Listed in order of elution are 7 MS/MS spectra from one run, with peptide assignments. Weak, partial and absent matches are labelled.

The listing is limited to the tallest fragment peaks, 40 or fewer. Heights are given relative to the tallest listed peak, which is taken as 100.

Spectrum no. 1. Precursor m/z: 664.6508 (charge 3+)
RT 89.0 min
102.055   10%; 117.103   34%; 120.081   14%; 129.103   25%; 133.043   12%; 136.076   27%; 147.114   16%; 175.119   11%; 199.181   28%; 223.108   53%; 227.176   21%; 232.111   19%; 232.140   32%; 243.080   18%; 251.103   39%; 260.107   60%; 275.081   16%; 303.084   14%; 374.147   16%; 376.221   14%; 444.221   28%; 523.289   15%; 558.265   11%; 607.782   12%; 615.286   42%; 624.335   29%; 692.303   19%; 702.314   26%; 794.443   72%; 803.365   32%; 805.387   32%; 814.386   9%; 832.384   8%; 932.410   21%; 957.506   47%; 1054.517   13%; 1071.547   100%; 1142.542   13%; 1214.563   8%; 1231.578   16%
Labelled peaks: immonium E = 102.055 | immonium Y = 136.076 | y1 = 175.119 | a2 = 223.108 | y2 = 232.140 | b2 = 251.103 | y4 = 444.221 | y5 = 558.265 | y6 = 615.286 | y7 = 702.314 | y8 = 803.365 | b9-H2O = 832.384 | y9 = 932.410 | y11 = 1142.542
Assignment: SYLGPGSTSPLETSGNPN[+0.9840]GR
P(correct): 98%
Not ruled out: none
Modifications: deamidation on N18
Elemental formula: C83H130N24O33
Bond coverage: 10 of 19
Protein match: Sodium-dependent neutral amino acid transporter SLC6A17 (SLC6A17, Q9H1V8)
Neutral mass: 1990.931 Da

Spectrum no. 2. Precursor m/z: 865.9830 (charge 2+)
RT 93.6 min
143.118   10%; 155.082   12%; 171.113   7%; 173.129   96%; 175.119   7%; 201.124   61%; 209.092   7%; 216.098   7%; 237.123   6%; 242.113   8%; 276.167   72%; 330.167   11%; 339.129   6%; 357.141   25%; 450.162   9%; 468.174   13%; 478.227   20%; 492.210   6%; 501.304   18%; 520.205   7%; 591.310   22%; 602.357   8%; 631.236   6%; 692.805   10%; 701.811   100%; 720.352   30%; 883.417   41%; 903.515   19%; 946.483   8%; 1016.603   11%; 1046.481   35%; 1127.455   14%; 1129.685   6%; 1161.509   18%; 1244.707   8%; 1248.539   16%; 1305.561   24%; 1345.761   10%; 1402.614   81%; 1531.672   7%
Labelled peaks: a2 = 143.118 | b2 = 171.113 | y4 = 501.304 | y5 = 602.357 | y8 = 903.515 | y9 = 1016.603 | y10 = 1129.685 | y11 = 1244.707 | y12 = 1345.761
Assignment: GISQTN[+0.9840]LITTVTPEKK
P(correct): 90%
Not ruled out: none
Modifications: deamidation on N6
Elemental formula: C75H131N19O27
Bond coverage: 8 of 15
Protein match: Band 4.1-like protein 3 (EPB41L3, Q9Y2J2)
Neutral mass: 1729.951 Da

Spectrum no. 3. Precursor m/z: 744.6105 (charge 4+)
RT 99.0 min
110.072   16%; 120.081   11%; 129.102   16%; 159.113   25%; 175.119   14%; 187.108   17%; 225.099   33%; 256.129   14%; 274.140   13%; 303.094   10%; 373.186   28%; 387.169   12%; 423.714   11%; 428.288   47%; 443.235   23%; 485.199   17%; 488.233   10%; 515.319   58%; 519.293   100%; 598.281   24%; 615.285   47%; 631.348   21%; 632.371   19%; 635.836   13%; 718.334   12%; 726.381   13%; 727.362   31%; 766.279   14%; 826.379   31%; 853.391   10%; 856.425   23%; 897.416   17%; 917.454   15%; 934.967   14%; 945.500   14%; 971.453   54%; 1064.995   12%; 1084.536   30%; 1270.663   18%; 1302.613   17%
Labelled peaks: immonium H = 110.072 | immonium F = 120.081 | y1 = 175.119 | b2 = 225.099 | b7^2 = 423.714 | b8^2 = 488.233 | y5 = 631.348 | y11^2 = 635.836 | b6 = 718.334 | y23^3 = 917.454 | y16^2 = 934.967 | y8 = 945.500 | y18^2 = 1064.995 | y11 = 1270.663
Assignment: SHLNHEKEMFAQDHPEVNSLEEVVR picked at isotope +1
P(correct): 90%
Not ruled out: none
Modifications: none
Elemental formula: C127H196N38O43S
Bond coverage: 9 of 24
Protein match: NADP-dependent malic enzyme, mitochondrial (ME3, Q16798)
Neutral mass: 2974.413 Da (M+1 peak)

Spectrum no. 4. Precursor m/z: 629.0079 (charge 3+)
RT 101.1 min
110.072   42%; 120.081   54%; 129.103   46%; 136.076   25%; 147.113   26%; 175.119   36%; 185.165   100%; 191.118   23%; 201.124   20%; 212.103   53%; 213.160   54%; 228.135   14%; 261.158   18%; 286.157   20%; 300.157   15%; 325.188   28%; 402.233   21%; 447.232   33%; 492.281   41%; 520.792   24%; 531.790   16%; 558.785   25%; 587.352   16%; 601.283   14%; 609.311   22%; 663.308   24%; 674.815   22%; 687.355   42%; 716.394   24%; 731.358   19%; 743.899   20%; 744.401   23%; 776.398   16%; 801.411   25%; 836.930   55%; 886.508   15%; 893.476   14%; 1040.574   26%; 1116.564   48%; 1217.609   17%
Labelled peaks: y1 = 175.119 | a2 = 185.165 | int(VT) = 201.124 | b2 = 213.160 | int(LAD) = 300.157 | y4 = 447.232 | y10^2 = 558.785 | y11^2 = 609.311 | y6 = 663.308 | y13^2 = 687.355 | y14^2 = 743.899 | y14^2 iso1 = 744.401 | y7 = 776.398 | y15^2 = 801.411 | y16^2 = 836.930 | y17^2 = 893.476 | y10 = 1116.564 | y11 = 1217.609
Assignment: VLADLGVTPDKITN[+0.9840]SGQR
P(correct): 95%
Not ruled out: none
Modifications: deamidation on N14
Elemental formula: C80H137N23O29
Bond coverage: 11 of 17
Protein match: Protein kinase C epsilon type (PRKCE, Q02156)
Neutral mass: 1884.002 Da

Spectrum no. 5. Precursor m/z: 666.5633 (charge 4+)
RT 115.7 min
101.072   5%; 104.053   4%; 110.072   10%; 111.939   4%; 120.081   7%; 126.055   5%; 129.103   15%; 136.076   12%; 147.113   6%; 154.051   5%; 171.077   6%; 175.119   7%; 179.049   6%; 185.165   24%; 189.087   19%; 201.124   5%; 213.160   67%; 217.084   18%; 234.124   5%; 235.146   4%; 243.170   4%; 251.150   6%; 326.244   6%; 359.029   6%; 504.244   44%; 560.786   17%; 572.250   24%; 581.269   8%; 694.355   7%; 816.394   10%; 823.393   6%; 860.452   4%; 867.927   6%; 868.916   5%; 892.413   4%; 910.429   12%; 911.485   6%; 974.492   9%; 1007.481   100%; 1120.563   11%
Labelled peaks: immonium Q = 101.072 | immonium M = 104.053 | immonium H = 110.072 | y1-H2O = 129.103 | immonium Y = 136.076 | y1 = 147.113 | a2 = 189.087 | b2 = 217.084 | y22^3 = 816.394 | y16^2 = 867.927
Assignment: SEMEMAHLYSLCDAAHAQTEVAKK
P(correct): 60%
Not ruled out: other [40%]
Neutral mass: 2662.224 Da

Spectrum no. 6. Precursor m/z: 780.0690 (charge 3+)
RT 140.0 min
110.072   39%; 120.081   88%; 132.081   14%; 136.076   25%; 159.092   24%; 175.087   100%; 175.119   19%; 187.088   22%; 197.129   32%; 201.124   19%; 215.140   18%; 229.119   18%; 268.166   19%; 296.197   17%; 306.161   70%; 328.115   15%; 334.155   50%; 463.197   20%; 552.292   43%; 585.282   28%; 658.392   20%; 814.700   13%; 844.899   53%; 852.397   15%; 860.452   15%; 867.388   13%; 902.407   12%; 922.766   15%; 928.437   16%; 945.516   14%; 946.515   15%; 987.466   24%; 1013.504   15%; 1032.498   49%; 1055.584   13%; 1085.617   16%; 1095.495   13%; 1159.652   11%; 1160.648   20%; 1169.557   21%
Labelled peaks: immonium H = 110.072 | immonium Y = 136.076 | b2-H2O = 197.129 | b2 = 215.140 | b3-H2O = 296.197 | y5 = 552.292 | y9 = 1055.584
Assignment: LTVPDDIAANC[+57.0215]IYLNIPNKGH
P(correct): 60%
Not ruled out: other [40%]
Neutral mass: 2337.185 Da

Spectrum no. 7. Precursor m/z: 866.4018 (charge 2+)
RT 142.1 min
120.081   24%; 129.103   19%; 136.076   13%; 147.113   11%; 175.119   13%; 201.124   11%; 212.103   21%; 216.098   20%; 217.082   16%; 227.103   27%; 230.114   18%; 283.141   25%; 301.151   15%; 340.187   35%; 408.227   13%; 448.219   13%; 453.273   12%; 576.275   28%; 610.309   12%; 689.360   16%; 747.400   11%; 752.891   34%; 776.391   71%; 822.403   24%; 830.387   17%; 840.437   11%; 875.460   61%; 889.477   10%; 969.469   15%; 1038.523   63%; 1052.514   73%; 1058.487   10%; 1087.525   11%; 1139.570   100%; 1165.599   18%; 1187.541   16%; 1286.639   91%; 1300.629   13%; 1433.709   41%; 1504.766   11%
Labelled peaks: immonium F = 120.081 | y1-H2O = 129.103 | immonium Y = 136.076 | y1 = 147.113 | b2 = 217.082 | y3 = 408.227 | y5 = 610.309 | y7 = 830.387 | y9 = 1058.487 | y10 = 1187.541 | y11 = 1300.629
Assignment: TDSQLEDLGYCVFNK
P(correct): 90%
Not ruled out: none
Modifications: none
Elemental formula: C75H114N18O27S
Bond coverage: 8 of 14
Protein match: Microtubule-associated protein 2 (MAP2, P11137)
Neutral mass: 1730.789 Da

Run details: This one is from Homo sapiens. Tissue lysed in 5% SDS, S-Trap digestion with trypsin, nanoUPLC C18 (T3 HSS) 150 min gradient, Q Exactive HFX, data-dependent acquisition Top20. Recorded for this sample: material: brain tissue; clinical group: idiopathic Parkinson's disease. Enzyme used for proteolysis: trypsin. Fragmentation method: HCD.